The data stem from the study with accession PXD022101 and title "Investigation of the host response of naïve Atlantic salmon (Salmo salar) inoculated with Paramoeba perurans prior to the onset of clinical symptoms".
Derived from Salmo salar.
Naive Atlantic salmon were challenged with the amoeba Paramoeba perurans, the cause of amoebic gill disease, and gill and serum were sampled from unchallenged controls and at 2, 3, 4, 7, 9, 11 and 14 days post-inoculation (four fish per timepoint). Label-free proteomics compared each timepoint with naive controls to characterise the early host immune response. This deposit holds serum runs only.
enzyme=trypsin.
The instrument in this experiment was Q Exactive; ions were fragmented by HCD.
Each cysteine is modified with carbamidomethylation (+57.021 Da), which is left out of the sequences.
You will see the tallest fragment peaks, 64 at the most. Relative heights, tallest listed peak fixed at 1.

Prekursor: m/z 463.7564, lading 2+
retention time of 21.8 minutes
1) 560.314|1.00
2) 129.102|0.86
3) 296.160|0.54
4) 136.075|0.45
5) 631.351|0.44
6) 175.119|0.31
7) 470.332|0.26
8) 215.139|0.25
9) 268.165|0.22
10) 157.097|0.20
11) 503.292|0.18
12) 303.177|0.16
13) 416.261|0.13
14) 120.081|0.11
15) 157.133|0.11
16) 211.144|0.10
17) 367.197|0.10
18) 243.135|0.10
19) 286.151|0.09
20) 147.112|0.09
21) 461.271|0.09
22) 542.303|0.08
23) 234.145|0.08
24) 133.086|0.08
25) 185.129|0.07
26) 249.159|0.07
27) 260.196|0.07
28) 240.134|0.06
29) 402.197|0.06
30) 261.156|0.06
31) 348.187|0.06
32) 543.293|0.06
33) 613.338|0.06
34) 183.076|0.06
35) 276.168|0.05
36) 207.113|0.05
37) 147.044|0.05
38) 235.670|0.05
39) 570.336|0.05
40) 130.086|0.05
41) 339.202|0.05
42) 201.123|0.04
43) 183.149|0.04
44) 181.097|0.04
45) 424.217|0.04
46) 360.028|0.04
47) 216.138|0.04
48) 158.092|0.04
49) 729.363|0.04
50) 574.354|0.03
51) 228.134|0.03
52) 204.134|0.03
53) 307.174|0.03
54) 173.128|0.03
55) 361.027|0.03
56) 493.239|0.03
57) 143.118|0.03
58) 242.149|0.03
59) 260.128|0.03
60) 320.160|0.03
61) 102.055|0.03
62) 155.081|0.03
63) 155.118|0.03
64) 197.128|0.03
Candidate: [Gln->pyro-Glu]-QALAGSIQR, firm, 99%
Mods: cyclisation to pyroglutamate on the N-terminus
Molecular formula: C39H67N13O13
Calculated monoisotopic mass: 925.4981 Da
Precursor mass error: +0.1 ppm
Intensity explained: 51%
Bonds covered: 7 of 8
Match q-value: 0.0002
Observed mass: 925.498 Da
Residues the ladder does not order: Q1-A2
Assignments:
1) 560.314|1.00 [y5]
2) 129.102|0.86 [?]
3) 296.160|0.54 [b3]
4) 136.075|0.45 [?]
5) 631.351|0.44 [y6]
6) 175.119|0.31 [y1]
7) 470.332|0.26 [?]
8) 215.139|0.25 [?]
9) 268.165|0.22 [a3]
10) 157.097|0.20 [?]
11) 503.292|0.18 [y4]
12) 303.177|0.16 [y2]
13) 416.261|0.13 [y3]
14) 120.081|0.11 [?]
15) 157.133|0.11 [internal-AL-CO]
16) 211.144|0.10 [?]
17) 367.197|0.10 [b4]
18) 243.135|0.10 [?]
19) 286.151|0.09 [y2-NH3]
20) 147.112|0.09 [?]
21) 461.271|0.09 [?]
22) 542.303|0.08 [y5-H2O]
23) 234.145|0.08 [?]
24) 133.086|0.08 [?]
25) 185.129|0.07 [internal-AL]
26) 249.159|0.07 [?]
27) 260.196|0.07 [?]
28) 240.134|0.06 [?]
29) 402.197|0.06 [?]
30) 261.156|0.06 [?]
31) 348.187|0.06 [?]
32) 543.293|0.06 [y5-NH3]
33) 613.338|0.06 [y6-H2O]
34) 183.076|0.06 [b2]
35) 276.168|0.05 [?]
36) 207.113|0.05 [?]
37) 147.044|0.05 [?]
38) 235.670|0.05 [?]
39) 570.336|0.05 [?]
40) 130.086|0.05 [?]
41) 339.202|0.05 [a4]
42) 201.123|0.04 [internal-SI]
43) 183.149|0.04 [?]
44) 181.097|0.04 [?]
45) 424.217|0.04 [b5]
46) 360.028|0.04 [?]
47) 216.138|0.04 [?]
48) 158.092|0.04 [y1-NH3]
49) 729.363|0.04 [?]
50) 574.354|0.03 [?]
51) 228.134|0.03 [?]
52) 204.134|0.03 [?]
53) 307.174|0.03 [y6-H2O++]
54) 173.128|0.03 [internal-SI-CO]
55) 361.027|0.03 [?]
56) 493.239|0.03 [b6-H2O]
57) 143.118|0.03 [?]
58) 242.149|0.03 [internal-IQ]
59) 260.128|0.03 [?]
60) 320.160|0.03 [?]
61) 102.055|0.03 [?]
62) 155.081|0.03 [a2]
63) 155.118|0.03 [?]
64) 197.128|0.03 [?]